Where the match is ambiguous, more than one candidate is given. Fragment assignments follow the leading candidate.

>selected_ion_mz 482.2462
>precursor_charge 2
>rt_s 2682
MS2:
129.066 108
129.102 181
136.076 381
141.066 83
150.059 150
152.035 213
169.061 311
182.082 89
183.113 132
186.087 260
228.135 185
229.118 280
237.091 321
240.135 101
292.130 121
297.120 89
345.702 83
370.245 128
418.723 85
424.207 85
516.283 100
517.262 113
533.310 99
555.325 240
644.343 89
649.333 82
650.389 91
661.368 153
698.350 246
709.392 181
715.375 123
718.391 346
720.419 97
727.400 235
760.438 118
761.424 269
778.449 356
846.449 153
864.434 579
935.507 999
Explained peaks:
150.059 → y1+
237.091 → y2+
517.262 → b5+
727.400 → b7+
240.135 → b2-H2O+
709.392 → b7-H2O+
Sequence: KETGTPISM
Posterior probability: 90%
Theoretical neutral mass: 962.4743 Da
Precursor mass error: +3.7 ppm
Intensity explained: 14%
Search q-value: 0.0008
Residues the ladder does not order: K1-T5, P6-I7

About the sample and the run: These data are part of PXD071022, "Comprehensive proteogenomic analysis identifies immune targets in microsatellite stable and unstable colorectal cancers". Organism: Homo sapiens. Recorded for this sample: material: primary tumor tissue (colon); clinical group: colorectal adenocarcinoma; extract: HLA class I peptides (W6/32 immunoprecipitation). Undigested sample; no protease applied. Instrument used: Orbitrap Ascend.